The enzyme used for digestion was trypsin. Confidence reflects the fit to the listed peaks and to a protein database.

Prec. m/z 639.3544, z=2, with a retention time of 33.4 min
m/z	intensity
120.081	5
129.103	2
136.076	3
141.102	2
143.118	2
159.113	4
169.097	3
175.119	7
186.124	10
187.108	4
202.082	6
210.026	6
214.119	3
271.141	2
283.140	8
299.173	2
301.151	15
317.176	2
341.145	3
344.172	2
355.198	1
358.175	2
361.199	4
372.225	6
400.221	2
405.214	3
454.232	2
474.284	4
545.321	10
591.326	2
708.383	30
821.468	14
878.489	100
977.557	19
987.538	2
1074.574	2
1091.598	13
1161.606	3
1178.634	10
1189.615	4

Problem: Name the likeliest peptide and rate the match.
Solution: VSNVGLYALWR (secure, 99%)

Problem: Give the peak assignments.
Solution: 175.119 -> y(1) +R, 361.199 -> y(2) +W, 474.284 -> y(3) +L, 545.321 -> y(4) +A, 708.383 -> y(5) +Y, 821.468 -> y(6) +L, 878.489 -> y(7) +G, 977.557 -> y(8) +V, 1091.598 -> y(9) +N, 1178.634 -> y(10) +S, 187.108 -> b(2) +VS, 301.151 -> b(3) +N, 400.221 -> b(4) +V, 344.172 -> y(2)-NH3, 1074.574 -> y(9)-NH3, 1161.606 -> y(10)-NH3, 169.097 -> b(2)-H2O, 283.140 -> b(3)-H2O, 159.113 -> a(2), 372.225 -> a(4), 186.124 -> internal NV-CO, 202.082 -> internal SN, 214.119 -> internal NV, 271.141 -> internal NVG, 358.175 -> internal SNVG, 405.214 -> internal GLYA, 136.076 -> imm. Y

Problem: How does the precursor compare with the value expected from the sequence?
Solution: The expected m/z is 639.3537, making the error +1.1 ppm.

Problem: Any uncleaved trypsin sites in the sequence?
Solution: There are none.